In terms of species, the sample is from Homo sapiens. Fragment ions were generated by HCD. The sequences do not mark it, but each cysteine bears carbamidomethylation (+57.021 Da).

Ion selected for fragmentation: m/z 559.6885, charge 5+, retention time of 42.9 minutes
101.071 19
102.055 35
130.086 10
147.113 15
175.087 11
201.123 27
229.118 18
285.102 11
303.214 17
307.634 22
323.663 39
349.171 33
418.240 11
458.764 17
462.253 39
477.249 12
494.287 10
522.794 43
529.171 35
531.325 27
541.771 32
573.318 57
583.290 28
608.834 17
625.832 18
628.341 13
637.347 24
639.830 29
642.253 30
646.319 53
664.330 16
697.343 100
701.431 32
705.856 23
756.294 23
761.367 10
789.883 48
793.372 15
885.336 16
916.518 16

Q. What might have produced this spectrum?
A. VEPDRRNQSPVDQGATGASQGLLDRK (99%)

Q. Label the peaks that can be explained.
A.
mz,ion
147.113,y1 +K
303.214,y2 +R
418.240,y3 +D
531.325,y4 +L
701.431,y6 +GL
916.518,y8 +SQ
458.764,y8++
494.287,y9++ +A
522.794,y10++ +G
573.318,y11++ +T
608.834,y12++ +A
637.347,y13++ +G
229.118,b2 +VE
541.771,b9++
639.830,b11++ +PV
697.343,b12++ +D
761.367,b13++ +Q
789.883,b14++ +G
130.086,y1-NH3
628.341,y13-H2O++
201.123,a2
101.071,imm Q
102.055,imm E

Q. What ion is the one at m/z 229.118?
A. mz=229.118; ion=b2; description=the first 2 residues (VE), charge 1+

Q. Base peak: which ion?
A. m/z 697.343 = b12++; the first 12 residues (VEPDRRNQSPVD), charge 2+.

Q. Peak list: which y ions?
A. y1, y2, y3, y4, y6, y8, y9, y10, y11, y12 and y13.